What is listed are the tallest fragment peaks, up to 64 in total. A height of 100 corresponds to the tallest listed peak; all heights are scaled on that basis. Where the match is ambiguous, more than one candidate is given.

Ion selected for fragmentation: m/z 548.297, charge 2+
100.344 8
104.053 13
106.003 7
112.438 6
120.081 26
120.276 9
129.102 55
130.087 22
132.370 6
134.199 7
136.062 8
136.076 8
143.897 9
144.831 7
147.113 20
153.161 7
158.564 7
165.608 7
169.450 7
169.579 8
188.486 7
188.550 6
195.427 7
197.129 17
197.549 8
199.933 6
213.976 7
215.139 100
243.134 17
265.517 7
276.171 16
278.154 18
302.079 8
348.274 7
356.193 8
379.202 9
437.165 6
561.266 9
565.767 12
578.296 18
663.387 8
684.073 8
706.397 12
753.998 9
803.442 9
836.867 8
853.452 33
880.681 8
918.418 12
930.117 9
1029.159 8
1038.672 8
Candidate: EIFKQATMK
How sure: high
Other candidates: none
Bonds covered: 6 of 8
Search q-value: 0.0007
Precursor neutral mass: 1094.579 Da
Peak labels:
104.053	M immonium
120.081	F immonium
129.102	y_1-H2O
130.087	y_1-NH3
147.113	y_1
215.139	a_2
243.134	b_2
276.171	FK internal
278.154	y_2
379.202	y_3
561.266	y_5-NH3
578.296	y_5
706.397	y_6
853.452	y_7

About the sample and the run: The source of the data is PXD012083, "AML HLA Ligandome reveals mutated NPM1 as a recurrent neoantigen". The sample was sourced from Homo sapiens. Note that the peptides were measured with no protease digestion. Precursor fragmentation: HCD.